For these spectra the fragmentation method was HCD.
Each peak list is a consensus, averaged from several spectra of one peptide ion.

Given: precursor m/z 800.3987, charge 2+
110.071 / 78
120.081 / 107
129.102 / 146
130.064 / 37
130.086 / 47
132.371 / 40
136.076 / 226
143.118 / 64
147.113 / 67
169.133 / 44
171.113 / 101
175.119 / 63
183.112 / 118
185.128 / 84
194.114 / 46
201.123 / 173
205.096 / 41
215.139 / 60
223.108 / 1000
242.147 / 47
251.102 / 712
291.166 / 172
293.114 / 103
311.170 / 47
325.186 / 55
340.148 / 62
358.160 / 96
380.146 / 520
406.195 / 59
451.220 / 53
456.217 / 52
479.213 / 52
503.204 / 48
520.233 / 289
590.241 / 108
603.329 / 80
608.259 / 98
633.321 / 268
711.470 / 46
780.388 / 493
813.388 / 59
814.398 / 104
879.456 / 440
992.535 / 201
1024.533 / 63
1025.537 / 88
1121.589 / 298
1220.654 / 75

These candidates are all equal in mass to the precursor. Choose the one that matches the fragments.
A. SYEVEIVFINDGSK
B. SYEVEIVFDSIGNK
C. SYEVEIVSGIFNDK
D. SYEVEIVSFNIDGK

SYEVEIVFINDGSK, listed as A. Matches among the b and y ions: 14 for A, 11 for B, 10 for C and 10 for D.

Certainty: confident
Explained peaks: 147.113 = y1+ | 291.166 = y3+ | 406.195 = y4+ | 520.233 = y5+ | 633.321 = y6+ | 780.388 = y7+ | 879.456 = y8+ | 992.535 = y9+ | 1121.589 = y10+ | 1220.654 = y11+ | 251.102 = b2+ | 380.146 = b3+ | 479.213 = b4+ | 608.259 = b5+ | 129.102 = y1-H2O+ | 130.086 = y1-NH3+ | 503.204 = y5-NH3+ | 590.241 = b5-H2O+ | 223.108 = a2+ | 451.220 = a4+ | 293.114 = YE internal | 340.148 = EVE-H2O internal | 358.160 = EVE internal | 120.081 = Imm-F | 136.076 = Imm-Y